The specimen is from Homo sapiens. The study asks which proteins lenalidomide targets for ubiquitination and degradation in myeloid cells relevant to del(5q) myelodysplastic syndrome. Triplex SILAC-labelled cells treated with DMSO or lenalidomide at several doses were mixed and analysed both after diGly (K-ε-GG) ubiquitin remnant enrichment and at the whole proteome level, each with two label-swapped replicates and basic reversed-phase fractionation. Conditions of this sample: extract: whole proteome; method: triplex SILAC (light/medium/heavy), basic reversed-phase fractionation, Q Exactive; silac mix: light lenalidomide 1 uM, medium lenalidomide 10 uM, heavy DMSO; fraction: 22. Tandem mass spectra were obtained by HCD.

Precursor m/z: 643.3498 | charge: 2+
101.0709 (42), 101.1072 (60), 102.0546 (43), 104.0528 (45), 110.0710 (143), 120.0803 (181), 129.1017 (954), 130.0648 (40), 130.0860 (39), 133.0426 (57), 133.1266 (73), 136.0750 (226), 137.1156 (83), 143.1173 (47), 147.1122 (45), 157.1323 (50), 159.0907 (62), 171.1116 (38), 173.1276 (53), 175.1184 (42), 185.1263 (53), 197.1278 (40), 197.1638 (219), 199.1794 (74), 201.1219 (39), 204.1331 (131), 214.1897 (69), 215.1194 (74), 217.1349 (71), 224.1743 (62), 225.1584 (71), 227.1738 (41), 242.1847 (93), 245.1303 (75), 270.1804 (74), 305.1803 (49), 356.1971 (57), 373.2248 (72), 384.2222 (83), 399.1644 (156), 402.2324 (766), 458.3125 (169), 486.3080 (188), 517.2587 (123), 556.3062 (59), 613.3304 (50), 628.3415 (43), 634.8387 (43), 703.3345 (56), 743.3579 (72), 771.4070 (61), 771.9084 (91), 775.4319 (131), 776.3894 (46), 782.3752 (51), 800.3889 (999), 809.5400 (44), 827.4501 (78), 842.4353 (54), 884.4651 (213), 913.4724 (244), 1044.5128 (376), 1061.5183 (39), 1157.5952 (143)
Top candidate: KIMLPWDPTGK, 99%
Mods: none | Formula: C60H96N14O15S | Theoretical neutral mass: 1284.6900 Da | Precursor mass error: -3.9 ppm | Share of listed intensity explained: 69% | Measured neutral mass: 1284.685 Da
Peak assignments: [(101.1072, "a1"), (104.0528, "immonium M"), (129.1017, "y1-H2O"), (130.0860, "y1-NH3"), (147.1122, "y1"), (159.0907, "immonium W"), (204.1331, "y2"), (214.1897, "a2"), (217.1349, "int(IM-CO)"), (224.1743, "b2-H2O"), (225.1584, "b2-NH3"), (242.1847, "b2"), (245.1303, "int(IM)"), (305.1803, "y3"), (356.1971, "b3-NH3"), (373.2248, "b3"), (384.2222, "y4-H2O"), (399.1644, "int(PWD)"), (402.2324, "y4"), (458.3125, "a4"), (486.3080, "b4"), (517.2587, "y5"), (634.8387, "parent-NH3++"), (703.3345, "y6"), (782.3752, "y7-H2O"), (800.3889, "y7"), (884.4651, "b7"), (913.4724, "y8"), (1044.5128, "y9"), (1157.5952, "y10")]